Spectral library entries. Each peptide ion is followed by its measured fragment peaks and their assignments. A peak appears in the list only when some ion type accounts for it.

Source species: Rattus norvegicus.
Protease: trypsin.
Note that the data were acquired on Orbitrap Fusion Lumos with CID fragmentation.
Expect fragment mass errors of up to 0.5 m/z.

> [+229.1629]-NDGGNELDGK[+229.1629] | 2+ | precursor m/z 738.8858
344.2/5 (b1),
376.2/4 (y1),
433.3/77 (y2),
459.2/36 (b2),
516.3/2 (b3),
545.2/2 (a4),
548.3/6 (y3),
573.2/2 (b4),
661.4/9 (y4),
687.3/10 (b5),
688.3/1 (b5 M+1),
730.2/53 (prec-H2O^2+),
788.4/2 (a6),
790.4/8 (y5),
816.3/12 (b6),
929.5/6 (b7),
961.5/3 (y7),
1018.5/41 (y8),
1019.6/3 (y8 M+1),
1027.4/5 (b8-NH3),
1044.5/100 (b8),
1045.5/6 (b8 M+1),
1101.5/4 (b9),
1133.6/5 (y9)
ID confidence: 99%

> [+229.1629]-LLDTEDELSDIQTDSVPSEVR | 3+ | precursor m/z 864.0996
550.3/3 (y10-H2O^2+),
587.3/73 (y5),
588.3/16 (y5 M+1),
680.9/2 (b10^2+),
686.4/3 (y6),
687.3/2 (y6 M+1),
737.6/10 (b11^2+),
852.2/14 (b13^2+),
888.5/4 (y8),
909.7/8 (b14^2+),
944.2/13 (b15-H2O^2+),
953.2/10 (b15^2+),
989.5/3 (y9),
990.5/2 (y9 M+1),
993.8/100 (b16-H2O^2+),
1002.7/13 (b16^2+),
1045.5/3 (b7),
1117.6/3 (y10),
1158.6/4 (b8),
1159.6/2 (b8 M+1),
1245.7/3 (b9),
1360.7/3 (b10),
1361.7/2 (b10 M+1),
1473.8/7 (b11),
1474.8/4 (b11 M+1)
ID confidence: 99%